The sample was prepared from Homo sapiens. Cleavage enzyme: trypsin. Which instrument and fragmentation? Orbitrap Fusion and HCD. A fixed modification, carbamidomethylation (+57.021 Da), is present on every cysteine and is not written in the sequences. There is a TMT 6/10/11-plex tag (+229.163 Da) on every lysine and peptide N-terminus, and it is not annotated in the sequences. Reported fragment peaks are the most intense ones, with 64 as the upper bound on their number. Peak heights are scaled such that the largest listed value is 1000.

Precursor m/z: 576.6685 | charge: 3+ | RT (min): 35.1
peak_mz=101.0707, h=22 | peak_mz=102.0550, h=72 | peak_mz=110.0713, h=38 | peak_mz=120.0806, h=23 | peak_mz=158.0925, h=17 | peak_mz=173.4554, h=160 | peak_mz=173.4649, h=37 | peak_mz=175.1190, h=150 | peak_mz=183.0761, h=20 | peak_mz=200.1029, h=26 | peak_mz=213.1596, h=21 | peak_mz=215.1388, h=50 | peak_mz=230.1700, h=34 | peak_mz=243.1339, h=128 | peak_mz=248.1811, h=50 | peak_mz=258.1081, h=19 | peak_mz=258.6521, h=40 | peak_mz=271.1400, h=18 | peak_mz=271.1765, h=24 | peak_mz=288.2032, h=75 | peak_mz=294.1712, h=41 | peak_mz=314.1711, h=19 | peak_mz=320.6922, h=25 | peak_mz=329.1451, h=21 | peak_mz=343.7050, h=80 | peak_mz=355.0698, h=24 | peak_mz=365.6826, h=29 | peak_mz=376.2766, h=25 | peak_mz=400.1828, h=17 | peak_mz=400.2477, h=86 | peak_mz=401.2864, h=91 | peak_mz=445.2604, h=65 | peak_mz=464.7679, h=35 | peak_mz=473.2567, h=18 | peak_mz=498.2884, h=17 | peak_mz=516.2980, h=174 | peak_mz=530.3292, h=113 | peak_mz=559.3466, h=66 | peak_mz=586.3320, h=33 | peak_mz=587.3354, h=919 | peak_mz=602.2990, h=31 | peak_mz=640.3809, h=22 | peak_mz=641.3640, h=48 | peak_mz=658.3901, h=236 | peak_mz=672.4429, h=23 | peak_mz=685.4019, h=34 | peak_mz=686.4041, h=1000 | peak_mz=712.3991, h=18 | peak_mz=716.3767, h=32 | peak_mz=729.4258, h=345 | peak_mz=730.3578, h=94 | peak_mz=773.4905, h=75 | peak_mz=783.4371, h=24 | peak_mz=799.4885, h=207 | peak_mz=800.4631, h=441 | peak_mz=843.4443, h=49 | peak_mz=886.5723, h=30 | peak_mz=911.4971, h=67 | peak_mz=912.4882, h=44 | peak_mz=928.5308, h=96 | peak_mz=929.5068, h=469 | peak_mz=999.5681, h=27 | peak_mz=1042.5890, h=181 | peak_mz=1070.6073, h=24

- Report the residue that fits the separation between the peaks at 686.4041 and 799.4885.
  The interval measures 113.0844 and matches leucine or isoleucine (L/I), residue mass 113.0841.

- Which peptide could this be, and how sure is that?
  NTAAVLEAAQELLR (prob. 0.99)

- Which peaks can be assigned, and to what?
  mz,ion
686.40,b5+
587.34,b4+
929.51,y8+
800.46,y7+
729.43,y6+
658.39,y5+
799.49,b6+
1042.59,y9+
516.30,b3+
175.12,y1+
243.13,LE internal
530.33,y4+
928.53,b7+
401.29,y3+
288.20,y2+
102.06,imm E
911.50,b7-NH3+
445.26,b2+
215.14,LE-CO internal
641.36,y5-NH3+
230.17,cleaved tag
999.57,b8+
200.10,AQ internal
320.69,y5-H2O++
1070.61,b9+
271.18,y2-NH3+
783.44,y7-NH3+
101.07,imm Q
640.38,y5-H2O+
329.15,AQE internal
213.16,VL internal
314.17,LEA internal
258.11,QE internal
712.40,y6-NH3+
271.14,AAQ internal
158.09,y1-NH3+
400.18,EAAQ internal
498.29,b3-H2O+

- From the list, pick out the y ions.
  y1, y2, y3, y4, y5, y6, y7, y8 and y9.

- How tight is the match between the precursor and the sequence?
  Error in ppm: +3.3 (calculated m/z 576.6666).

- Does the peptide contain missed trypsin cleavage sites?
  There are none.

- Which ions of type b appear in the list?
  b2, b3, b4, b5, b6, b7, b8 and b9.